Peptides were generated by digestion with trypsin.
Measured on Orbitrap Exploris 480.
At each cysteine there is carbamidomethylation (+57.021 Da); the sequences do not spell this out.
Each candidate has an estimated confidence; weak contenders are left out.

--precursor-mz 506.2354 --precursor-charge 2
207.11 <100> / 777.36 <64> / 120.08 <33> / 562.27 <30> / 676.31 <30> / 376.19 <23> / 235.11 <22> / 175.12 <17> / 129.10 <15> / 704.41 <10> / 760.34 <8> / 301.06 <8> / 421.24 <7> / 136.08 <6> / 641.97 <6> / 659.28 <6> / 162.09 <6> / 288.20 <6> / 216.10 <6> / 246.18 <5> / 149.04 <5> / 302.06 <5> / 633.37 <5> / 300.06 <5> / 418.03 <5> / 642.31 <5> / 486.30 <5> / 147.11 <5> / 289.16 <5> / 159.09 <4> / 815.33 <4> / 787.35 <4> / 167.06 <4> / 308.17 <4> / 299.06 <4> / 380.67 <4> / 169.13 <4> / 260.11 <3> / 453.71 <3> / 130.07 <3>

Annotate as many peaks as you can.
120.08 is imm(F), 159.09 is imm(W), 175.12 is y1, 207.11 is a2, 216.10 is internal TN, 235.11 is b2, 289.16 is y2, 376.19 is y3, 380.67 is y6-NH3++, 453.71 is y7-H2O++, 562.27 is y4, 659.28 is y5-NH3, 676.31 is y5, 760.34 is y6-NH3, 777.36 is y6

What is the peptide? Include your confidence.
* SFTNWSNR [near certain, 99%]

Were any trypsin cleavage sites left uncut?
None were missed.

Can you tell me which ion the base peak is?
The peak at m/z 207.11 comes from a2, that is, the first 2 residues (SF), charge 1+, minus CO.